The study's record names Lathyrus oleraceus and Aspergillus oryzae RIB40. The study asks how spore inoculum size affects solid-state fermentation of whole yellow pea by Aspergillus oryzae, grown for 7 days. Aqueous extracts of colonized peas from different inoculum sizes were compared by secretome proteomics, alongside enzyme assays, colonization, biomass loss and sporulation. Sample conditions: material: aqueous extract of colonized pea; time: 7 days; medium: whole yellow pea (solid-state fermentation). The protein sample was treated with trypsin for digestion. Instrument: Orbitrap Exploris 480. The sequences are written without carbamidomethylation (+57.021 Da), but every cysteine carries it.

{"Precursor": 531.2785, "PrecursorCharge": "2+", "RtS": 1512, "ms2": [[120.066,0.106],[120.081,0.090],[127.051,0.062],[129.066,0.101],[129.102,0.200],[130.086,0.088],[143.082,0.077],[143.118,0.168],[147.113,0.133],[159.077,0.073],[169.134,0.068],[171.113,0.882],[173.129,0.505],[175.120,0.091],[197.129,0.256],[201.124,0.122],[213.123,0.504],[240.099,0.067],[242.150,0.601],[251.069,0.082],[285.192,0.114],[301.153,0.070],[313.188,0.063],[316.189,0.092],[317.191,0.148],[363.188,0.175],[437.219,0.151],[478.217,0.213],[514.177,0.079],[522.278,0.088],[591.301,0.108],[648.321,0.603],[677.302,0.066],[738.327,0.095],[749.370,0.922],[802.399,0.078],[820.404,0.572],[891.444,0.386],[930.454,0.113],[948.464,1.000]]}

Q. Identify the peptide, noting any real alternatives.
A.
  LGAATGIDSEK: confident

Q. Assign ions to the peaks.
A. y1 147.113 | y3 363.188 | y4 478.217 | y5 591.301 | y6 648.321 | y7 749.370 | y8 820.404 | y9 891.444 | y10 948.464 | b2 171.113 | b3 242.150 | b4 313.188 | y1-H2O 129.102 | y1-NH3 130.086 | y8-H2O 802.399 | y9-H2O++ 437.219 | y10-H2O 930.454 | a2 143.118 | a4 285.192 | parent-H2O++ 522.278 | int(GA) 129.066 | int(AA) 143.082 | int(TG) 159.077 | int(GAAT) 301.153